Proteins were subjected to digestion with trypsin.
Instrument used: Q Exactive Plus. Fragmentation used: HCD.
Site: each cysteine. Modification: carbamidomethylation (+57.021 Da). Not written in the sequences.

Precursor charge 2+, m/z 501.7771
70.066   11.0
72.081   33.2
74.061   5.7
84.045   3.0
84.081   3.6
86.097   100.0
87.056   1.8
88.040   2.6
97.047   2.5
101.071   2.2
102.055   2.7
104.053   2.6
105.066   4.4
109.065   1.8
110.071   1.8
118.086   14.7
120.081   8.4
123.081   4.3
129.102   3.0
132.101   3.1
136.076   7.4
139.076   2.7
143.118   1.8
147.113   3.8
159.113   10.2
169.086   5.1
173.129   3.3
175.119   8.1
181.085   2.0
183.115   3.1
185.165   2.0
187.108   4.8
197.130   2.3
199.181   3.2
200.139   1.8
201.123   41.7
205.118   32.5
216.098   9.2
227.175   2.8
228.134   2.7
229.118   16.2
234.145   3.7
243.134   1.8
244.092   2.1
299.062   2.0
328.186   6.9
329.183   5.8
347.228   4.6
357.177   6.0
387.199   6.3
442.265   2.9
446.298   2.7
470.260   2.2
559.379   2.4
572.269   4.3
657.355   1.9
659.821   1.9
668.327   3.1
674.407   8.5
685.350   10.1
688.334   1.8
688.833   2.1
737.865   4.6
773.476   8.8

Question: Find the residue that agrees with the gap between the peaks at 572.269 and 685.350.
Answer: The gap equals 113.081 and corresponds to leucine or isoleucine (L/I), which has a residue mass of 113.084.

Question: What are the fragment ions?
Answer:
- imm. V, 72.08
- imm. E-H2O, 84.05
- imm. L/I, 86.10
- imm. N, 87.06
- imm. Q, 101.07
- imm. E, 102.06
- y1, 118.09
- int. LS-CO, 173.13
- int. LS-H2O, 183.12
- y2-H2O, 187.11
- int. IL-CO, 199.18
- int. NI-CO, 200.14
- int. LS, 201.12
- y2, 205.12
- b2, 216.10
- int. IL, 227.18
- int. NI, 228.13
- int. LE, 243.13
- int. EN, 244.09
- b3, 329.18
- int. LEN, 357.18
- int. LENI, 470.26
- b5, 572.27
- a6, 657.36
- b6-NH3, 668.33
- b6, 685.35

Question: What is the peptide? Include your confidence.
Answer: {"SQLENILSV": 0.99}
Apparently also in the isolation window: DLVDIVLSK (2+), giving y1 147.11, b2 229.12, y2 234.15, b3 328.19, y3 347.23, y4 446.30, y5 559.38, y6 674.41, y7 773.48